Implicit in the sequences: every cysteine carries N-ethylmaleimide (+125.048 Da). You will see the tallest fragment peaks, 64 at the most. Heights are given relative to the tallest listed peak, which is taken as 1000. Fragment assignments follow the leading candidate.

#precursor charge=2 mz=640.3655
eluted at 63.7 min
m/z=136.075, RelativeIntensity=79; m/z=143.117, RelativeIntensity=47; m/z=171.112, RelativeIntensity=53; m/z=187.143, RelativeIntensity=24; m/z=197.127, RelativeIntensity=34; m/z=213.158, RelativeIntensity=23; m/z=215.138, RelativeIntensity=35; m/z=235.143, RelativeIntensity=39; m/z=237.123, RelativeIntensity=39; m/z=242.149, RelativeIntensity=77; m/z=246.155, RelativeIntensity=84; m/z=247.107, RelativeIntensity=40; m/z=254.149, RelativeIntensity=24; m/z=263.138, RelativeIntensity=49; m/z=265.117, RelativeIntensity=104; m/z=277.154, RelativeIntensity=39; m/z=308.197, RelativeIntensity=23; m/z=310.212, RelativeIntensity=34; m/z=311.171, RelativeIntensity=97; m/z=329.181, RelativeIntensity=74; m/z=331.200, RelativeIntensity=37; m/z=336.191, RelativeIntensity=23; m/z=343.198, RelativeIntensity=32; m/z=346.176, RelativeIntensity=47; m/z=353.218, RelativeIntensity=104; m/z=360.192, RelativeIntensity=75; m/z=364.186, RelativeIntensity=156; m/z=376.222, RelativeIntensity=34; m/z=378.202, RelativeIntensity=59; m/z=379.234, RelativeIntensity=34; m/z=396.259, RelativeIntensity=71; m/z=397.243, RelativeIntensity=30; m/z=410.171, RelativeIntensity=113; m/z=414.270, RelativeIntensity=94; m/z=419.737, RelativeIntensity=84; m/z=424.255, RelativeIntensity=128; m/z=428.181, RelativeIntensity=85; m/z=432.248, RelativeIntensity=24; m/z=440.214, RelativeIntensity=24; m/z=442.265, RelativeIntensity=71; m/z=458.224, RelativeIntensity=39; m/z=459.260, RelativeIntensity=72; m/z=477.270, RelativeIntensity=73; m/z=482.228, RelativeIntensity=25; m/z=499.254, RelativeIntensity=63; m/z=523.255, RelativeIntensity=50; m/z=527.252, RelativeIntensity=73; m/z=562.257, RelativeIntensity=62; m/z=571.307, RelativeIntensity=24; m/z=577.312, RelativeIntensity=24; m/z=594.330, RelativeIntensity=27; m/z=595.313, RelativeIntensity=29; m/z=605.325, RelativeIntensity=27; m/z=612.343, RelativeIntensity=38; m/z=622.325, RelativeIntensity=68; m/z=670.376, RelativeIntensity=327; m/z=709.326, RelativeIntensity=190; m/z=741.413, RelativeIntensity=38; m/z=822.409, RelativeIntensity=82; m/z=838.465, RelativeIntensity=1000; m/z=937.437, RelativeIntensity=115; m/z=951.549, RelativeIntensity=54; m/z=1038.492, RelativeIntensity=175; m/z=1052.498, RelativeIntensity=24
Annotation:
- y8+, 838.465
- y6+, 670.376
- b5-H2O+, 424.255
- b4-H2O+, 311.171
- a5+, 414.270
- y8++, 419.737
- b3+, 242.149
- b4+, 329.181
- b5+, 442.265
- y9+, 951.549
- b2+, 171.112
- a2+, 143.117
- y7+, 741.413
- internal LPAP, 379.234
- internal PAPPEL, 605.325
Candidates, best first:
#1 GLASLPAPPELSK: almost certain, 99%
Precursor mass error: -1.5 ppm; Bonds covered: 6 of 12; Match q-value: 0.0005

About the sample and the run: Species in the dataset: Yarrowia lipolytica and Rhodotorula toruloides. Recorded for this sample: strain: IFO0880; material: cells; method: label-free data-dependent acquisition, Orbitrap Fusion Lumos. Digestion: trypsin. Tandem mass spectra were obtained by HCD.